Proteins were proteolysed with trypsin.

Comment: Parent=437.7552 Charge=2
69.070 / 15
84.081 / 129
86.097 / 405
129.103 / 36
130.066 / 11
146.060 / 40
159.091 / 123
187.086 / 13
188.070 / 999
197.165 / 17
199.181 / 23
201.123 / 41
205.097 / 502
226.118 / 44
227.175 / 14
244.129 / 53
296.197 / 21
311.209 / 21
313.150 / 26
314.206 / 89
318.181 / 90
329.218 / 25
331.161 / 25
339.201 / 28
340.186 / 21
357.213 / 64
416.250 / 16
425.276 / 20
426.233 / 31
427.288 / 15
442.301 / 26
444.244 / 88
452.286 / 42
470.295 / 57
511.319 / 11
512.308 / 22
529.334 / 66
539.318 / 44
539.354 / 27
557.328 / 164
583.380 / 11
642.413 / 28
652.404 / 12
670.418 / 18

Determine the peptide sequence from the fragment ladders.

At charge 2+, a precursor m/z of 437.7552 gives a neutral mass of 873.496 Da.

b ladder, starting at 1.007 for a proton, read from the N-terminus:
b2 244.129: +243.122 = a gap (could be D + K, or R + S, in either order)
b3 331.161: +87.032 = S
b4 444.244: +113.083 = L/I
b5 557.328: +113.084 = L/I
b6 670.418: +113.090 = L/I
MH+ minus water minus the last b ion: 186.07 = W

What the steps support is (243.122 Da)SLLLW; they leave the rest open. Leu and Ile weigh the same, so both are written L.

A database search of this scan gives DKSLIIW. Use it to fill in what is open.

243.122 Da is DK, whose residues add up to 243.122.
Peptide mass: 873.496 Da (calculated).

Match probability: 98%
What each peak is:
- Imm-K-NH3, 84.081
- Imm-L/I, 86.097
- Imm-W, 159.091
- y1-H2O+, 187.086
- internal LI-CO, 199.181
- internal SL, 201.123
- y1+, 205.097
- b2-H2O+, 226.118
- internal LI, 227.175
- b2+, 244.129
- internal SLI-H2O, 296.197
- internal KSL-H2O, 311.209
- b3-H2O+, 313.150
- internal SLI, 314.206
- y2+, 318.181
- internal KSL, 329.218
- b3+, 331.161
- a4+, 416.250
- b4-H2O+, 426.233
- internal SLII, 427.288
- internal KSLI, 442.301
- b4+, 444.244
- a5+, 529.334
- b5-H2O+, 539.318
- b5+, 557.328
- a6+, 642.413
- b6-H2O+, 652.404
- b6+, 670.418